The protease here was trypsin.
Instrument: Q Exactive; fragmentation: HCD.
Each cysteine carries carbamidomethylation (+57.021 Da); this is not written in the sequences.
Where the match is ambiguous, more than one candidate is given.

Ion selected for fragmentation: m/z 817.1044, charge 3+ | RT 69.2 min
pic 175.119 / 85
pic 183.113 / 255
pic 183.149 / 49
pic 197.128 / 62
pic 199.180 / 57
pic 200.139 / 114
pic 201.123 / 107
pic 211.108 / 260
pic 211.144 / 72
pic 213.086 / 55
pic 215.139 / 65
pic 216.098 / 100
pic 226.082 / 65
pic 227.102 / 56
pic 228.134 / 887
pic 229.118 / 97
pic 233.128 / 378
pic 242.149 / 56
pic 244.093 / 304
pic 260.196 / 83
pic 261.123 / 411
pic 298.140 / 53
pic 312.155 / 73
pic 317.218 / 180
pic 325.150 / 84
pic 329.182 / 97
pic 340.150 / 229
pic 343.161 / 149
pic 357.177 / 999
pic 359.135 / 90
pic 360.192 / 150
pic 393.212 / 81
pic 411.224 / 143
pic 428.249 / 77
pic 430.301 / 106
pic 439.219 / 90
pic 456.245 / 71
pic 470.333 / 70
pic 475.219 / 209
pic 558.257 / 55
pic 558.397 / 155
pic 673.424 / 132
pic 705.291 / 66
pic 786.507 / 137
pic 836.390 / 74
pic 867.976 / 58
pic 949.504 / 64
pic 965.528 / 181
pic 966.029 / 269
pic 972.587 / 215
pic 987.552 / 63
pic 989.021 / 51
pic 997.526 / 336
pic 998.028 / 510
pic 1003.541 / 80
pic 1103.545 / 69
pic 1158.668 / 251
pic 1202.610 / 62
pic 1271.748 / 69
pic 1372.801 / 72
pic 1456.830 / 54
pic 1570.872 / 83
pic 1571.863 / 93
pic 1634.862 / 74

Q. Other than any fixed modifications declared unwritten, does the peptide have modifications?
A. Yes, the following: oxidation on M9.

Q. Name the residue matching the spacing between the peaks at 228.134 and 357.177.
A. Gap: 129.043 | Match: glutamate (E) | Residue mass: 129.043

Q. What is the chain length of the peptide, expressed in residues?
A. Peptide length = 20 residues.

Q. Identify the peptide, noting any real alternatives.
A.
  LNEVPYVDM(ox)TLWWLDKLGIK (prob. 99%)

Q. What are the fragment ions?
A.
m/z 357.177: b3+
m/z 228.134: b2+
m/z 998.028: y16++ iso1
m/z 261.123: internal-PY
m/z 233.128: internal-PY-CO
m/z 997.526: y16++
m/z 244.093: internal-NE
m/z 966.029: y16-CH4SO++ iso1
m/z 211.108: b2-NH3+
m/z 1158.668: y9+
m/z 340.150: b3-NH3+
m/z 972.587: y8+
m/z 475.219: internal-PYVD
m/z 965.528: y16-CH4SO++
m/z 317.218: y3+
m/z 558.397: y5+
m/z 360.192: internal-VPY
m/z 343.161: internal-NEV
m/z 786.507: y7+
m/z 673.424: y6+
m/z 200.139: a2+
m/z 201.123: internal-EV-CO
m/z 430.301: y4+
m/z 216.098: internal-NE-CO
m/z 229.118: internal-EV
m/z 329.182: a3+
m/z 1571.863: y13-CH4SO+ iso1
m/z 439.219: b4-NH3+
m/z 325.150: internal-NEV-H2O
m/z 260.196: y2+
m/z 1570.872: y13-CH4SO+
m/z 428.249: a4+
m/z 1634.862: y13+
m/z 1372.801: y11+
m/z 456.245: b4+
m/z 1271.748: y10+
m/z 226.082: internal-NE-H2O
m/z 215.139: internal-TL
m/z 197.128: internal-VP
m/z 989.021: y16-NH3++